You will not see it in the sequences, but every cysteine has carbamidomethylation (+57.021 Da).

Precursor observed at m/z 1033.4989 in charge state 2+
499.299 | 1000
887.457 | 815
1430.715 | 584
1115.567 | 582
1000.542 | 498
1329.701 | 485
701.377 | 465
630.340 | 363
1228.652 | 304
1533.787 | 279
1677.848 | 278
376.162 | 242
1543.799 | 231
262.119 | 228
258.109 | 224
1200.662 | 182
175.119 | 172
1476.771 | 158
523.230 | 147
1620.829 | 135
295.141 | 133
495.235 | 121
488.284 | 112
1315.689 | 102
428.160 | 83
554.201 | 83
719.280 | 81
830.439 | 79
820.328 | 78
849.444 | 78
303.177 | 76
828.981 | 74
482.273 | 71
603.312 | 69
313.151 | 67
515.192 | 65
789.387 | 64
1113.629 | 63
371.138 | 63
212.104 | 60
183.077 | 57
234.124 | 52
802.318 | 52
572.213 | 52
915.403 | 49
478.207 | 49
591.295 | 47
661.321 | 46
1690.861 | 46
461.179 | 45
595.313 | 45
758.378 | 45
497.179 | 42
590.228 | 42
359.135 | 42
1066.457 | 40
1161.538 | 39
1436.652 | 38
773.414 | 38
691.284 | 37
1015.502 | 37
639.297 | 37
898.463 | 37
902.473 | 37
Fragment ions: 175.119 y1, 183.077 b2-18, 258.109 b3, 303.177 y2, 371.138 b4-18, 428.160 b5-18, 482.273 y4-17, 499.299 y4, 515.192 b6-18, 572.213 b7-18, 590.228 b7, 630.340 y5, 701.377 y6, 719.280 b8-18, 820.328 b9-18, 887.457 y7, 1000.542 y8, 1066.457 b11, 1115.567 y9, 1228.652 y10, 1329.701 y11, 1436.652 b14, 1476.771 y12, 1533.787 y13, 1620.829 y14, 1677.848 y15
Top candidate: EAGMGSGFTIDLWAMPVQR [0.99]
Mass error: +3.4 ppm | Bond coverage: 15 of 18 | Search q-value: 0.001 | Taxon: Photorhabdus laumondii | Precursor neutral mass: 2064.983 Da | Residues whose order the peaks leave open: E1-G3, P16-V17

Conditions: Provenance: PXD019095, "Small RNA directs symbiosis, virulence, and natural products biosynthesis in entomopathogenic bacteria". Species: Photorhabdus laumondii. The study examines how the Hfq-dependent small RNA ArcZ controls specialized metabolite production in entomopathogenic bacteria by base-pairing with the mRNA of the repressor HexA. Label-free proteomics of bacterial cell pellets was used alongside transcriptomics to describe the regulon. Cell pellets lysed in deoxycholate buffer, reduced with TCEP, alkylated with chloroacetamide, trypsin digested, desalted on C18 spin columns; nanoLC C18 30 min gradient on Q Exactive Plus, label-free quantification. The digest was prepared with trypsin.